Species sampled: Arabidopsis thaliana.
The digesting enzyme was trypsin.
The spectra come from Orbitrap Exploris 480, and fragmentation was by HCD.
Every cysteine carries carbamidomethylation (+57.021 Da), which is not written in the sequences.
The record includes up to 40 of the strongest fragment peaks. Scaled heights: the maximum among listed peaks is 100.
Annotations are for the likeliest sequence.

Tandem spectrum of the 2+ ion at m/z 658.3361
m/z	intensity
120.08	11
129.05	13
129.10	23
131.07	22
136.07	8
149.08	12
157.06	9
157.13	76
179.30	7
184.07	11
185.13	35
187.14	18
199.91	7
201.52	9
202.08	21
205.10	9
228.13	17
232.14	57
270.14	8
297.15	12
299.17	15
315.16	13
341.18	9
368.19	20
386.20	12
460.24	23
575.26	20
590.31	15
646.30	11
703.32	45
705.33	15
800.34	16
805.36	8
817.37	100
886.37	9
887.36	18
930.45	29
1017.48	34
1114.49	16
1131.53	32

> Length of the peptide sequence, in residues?
Its length is 13 residues.

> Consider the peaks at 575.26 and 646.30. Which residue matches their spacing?
The gap equals 71.04 and corresponds to alanine (A), which has a residue mass of 71.04.

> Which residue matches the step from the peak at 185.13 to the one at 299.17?
The distance between the peaks is 114.04, which fits the residue mass of asparagine (N), 114.04.

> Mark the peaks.
232.14 is y2; 460.24 is y4; 575.26 is y5; 646.30 is y6; 703.32 is y7; 817.37 is y8; 930.45 is y9; 1017.48 is y10; 1131.53 is y11; 185.13 is b2; 299.17 is b3; 386.20 is b4; 800.34 is y8-NH3; 1114.49 is y11-NH3; 368.19 is b4-H2O; 157.13 is a2; 184.07 is int. NS-H2O; 202.08 is int. NS; 228.13 is int. IN; 297.15 is int. INS-H2O; 315.16 is int. INS

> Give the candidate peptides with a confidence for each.
* AINSLNGADLDGR - 99%

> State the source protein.
29 kDa ribonucleoprotein, chloroplastic (CP29A, Q43349), residues 314 to 326 (other genes whose proteins hold it: 2).

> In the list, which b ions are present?
b2, b3 and b4.

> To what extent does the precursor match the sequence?
The error is +3.7 ppm relative to the theoretical m/z of 658.3337.

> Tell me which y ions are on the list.
y2, y4, y5, y6, y7, y8, y9, y10 and y11.